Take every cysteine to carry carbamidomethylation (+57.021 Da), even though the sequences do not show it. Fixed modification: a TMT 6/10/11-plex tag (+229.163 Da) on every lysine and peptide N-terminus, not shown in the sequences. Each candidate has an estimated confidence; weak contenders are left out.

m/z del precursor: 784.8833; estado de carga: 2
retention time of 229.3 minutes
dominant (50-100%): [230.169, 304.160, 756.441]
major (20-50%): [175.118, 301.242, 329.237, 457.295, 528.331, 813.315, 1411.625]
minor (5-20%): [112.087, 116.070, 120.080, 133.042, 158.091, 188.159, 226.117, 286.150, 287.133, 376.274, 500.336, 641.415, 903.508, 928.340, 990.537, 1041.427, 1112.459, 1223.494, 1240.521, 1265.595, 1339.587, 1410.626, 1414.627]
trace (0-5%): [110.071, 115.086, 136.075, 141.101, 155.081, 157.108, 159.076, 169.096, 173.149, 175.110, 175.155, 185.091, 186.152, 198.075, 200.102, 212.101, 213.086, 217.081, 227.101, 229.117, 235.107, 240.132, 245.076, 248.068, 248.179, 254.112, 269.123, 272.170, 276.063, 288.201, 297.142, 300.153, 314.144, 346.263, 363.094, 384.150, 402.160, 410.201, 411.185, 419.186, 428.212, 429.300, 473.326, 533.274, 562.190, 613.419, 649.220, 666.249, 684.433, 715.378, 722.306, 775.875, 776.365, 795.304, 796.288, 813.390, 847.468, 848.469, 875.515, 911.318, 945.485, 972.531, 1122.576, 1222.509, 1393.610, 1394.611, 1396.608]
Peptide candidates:
1. VQALDFSCDER (firm, 99%)
PTMs: only the fixed ones
Chemical formula: C63[13C]4H106N17[15N]O23S
Calculated monoisotopic mass: 1567.7503 Da
Precursor mass error: +1.1 ppm
Measured neutral mass: 1567.752 Da
Marked peaks: 304.160 (y(2)) | 230.169 (intact tag) | 756.441 (b(5)) | 175.118 (y(1)) | 813.315 (y(6)) | 329.237 (b(1)) | 457.295 (b(2)) | 301.242 (a(1)) | 528.331 (b(3)) | 1265.595 (b(9)) | 120.080 (imm(F)) | 1240.521 (y(10)) | 641.415 (b(4)) | 1112.459 (y(9)) | 1223.494 (y(10)-NH3) | 928.340 (y(7)) | 903.508 (b(6)) | 500.336 (a(3)) | 286.150 (y(2)-H2O) | 158.091 (y(1)-NH3) | 287.133 (y(2)-NH3) | 990.537 (b(7)) | 133.042 (imm(C(cam))) | 112.087 (imm(R-NH3)) | 1041.427 (y(8)) | 1222.509 (y(10)-H2O) | 666.249 (y(5)) | 562.190 (y(4)-NH3) | 613.419 (a(4)) | 419.186 (y(3)) | 429.300 (a(2)) | 363.094 (int. SCD) | 245.076 (int. DE) | 775.875 (prec-H2O(2+)) | 276.063 (int. CD) | 402.160 (y(3)-NH3) | 235.107 (int. FS) | 229.117 (int. LD) | 875.515 (a(6)) | 795.304 (y(6)-H2O) | 300.153 (int. ALD) | 649.220 (y(5)-NH3) | 796.288 (y(6)-NH3) | 217.081 (int. DE-CO) | 248.068 (int. SC) | 911.318 (y(7)-NH3) | 428.212 (int. QALD) | 972.531 (b(7)-H2O) | 200.102 (int. QA) | 776.365 (prec-NH3(2+)) | 157.108 (y(1)-H2O)

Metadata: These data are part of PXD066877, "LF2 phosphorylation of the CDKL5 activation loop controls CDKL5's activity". Species sampled: Chlamydomonas reinhardtii. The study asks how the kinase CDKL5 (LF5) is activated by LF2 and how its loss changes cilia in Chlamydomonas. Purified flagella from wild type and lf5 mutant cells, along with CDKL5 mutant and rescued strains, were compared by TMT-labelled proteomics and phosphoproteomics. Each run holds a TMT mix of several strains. The sample: method: TMT 6-plex, Q Exactive Plus. enzyme=trypsin. Fragmentation was done with HCD.